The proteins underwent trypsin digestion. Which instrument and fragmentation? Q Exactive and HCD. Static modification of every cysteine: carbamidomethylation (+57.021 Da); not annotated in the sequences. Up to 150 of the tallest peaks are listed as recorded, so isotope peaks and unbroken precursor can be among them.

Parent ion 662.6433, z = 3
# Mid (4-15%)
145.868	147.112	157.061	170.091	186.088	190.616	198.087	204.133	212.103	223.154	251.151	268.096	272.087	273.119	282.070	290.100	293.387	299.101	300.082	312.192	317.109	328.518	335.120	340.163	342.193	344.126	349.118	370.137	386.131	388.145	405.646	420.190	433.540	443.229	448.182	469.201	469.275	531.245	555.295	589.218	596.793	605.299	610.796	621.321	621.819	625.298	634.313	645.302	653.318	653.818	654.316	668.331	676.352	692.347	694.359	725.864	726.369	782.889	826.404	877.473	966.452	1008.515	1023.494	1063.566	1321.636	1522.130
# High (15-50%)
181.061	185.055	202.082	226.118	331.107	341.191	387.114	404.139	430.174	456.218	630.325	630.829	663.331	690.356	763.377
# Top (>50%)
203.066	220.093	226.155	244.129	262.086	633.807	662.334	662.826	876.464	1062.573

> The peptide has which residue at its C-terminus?
Asparagine, symbol N.

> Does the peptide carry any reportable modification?
Nope.

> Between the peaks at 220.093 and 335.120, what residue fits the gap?
That is a gap of 115.027, so it matches aspartate (D) (residue mass 115.027).

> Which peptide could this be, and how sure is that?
{"KDPKPNQEASNGIANSDSN": 0.99}

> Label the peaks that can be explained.
220.093 y2 | 335.120 y3 | 244.129 b2 | 469.275 b4 | 1008.515 b9 | 605.299 b11(2+) | 633.807 b12(2+) | 690.356 b13(2+) | 725.864 b14(2+) | 782.889 b15(2+) | 826.404 b16(2+) | 202.082 y2-H2O | 203.066 y2-NH3 | 317.109 y3-H2O | 404.139 y4-H2O | 589.218 y6-H2O | 226.118 b2-H2O | 625.298 b12-NH3(2+) | 272.087 internal-SDS-H2O | 273.119 internal-ASN | 290.100 internal-SDS | 340.163 internal-PNQ | 388.145 internal-ANSD | 469.201 internal-PNQE | 634.313 b12(2+) M+1 | 726.369 b14(2+) M+1

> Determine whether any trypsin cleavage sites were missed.
The enzyme failed to cut after K1, giving a count of 1.